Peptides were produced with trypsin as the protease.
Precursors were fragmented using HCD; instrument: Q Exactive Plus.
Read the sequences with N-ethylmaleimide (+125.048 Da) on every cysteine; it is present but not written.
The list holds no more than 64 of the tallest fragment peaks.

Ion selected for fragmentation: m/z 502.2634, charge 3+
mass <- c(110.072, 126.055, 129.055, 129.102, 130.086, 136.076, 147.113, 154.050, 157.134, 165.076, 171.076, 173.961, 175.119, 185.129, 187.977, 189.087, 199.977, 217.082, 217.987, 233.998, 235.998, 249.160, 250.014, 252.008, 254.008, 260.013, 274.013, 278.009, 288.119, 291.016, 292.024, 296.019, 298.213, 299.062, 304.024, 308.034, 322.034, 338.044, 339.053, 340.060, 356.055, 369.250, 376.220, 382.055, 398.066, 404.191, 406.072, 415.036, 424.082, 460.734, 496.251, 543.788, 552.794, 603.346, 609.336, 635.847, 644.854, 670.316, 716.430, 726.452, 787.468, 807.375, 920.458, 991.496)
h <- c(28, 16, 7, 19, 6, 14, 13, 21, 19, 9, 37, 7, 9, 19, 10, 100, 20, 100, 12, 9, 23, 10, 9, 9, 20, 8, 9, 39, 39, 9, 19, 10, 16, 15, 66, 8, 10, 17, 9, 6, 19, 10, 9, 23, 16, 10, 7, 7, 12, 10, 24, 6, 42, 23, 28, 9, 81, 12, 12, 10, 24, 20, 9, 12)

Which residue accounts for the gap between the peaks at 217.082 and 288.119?
That is a gap of 71.037, so it matches alanine (A) (residue mass 71.037).

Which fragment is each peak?
Imm-H 110.072
y(1)-H2O 129.102
y(1)-NH3 130.086
y(1) 147.113
int(AL-CO) 157.134
int(AL) 185.129
a(2) 189.087
b(2) 217.082
b(3) 288.119
int(ALL) 298.213
int(ALLA) 369.250
y(6)++ 404.191
y(7)++ 460.734
y(8)++ 496.251
y(9)-H2O++ 543.788
y(9)++ 552.794
y(10)++ 609.336
y(11)-H2O++ 635.847
y(11)++ 644.854
y(5) 670.316
y(6) 807.375
y(7) 920.458
y(8) 991.496

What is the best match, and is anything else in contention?
1. SEALLALHEEQHK (0.99)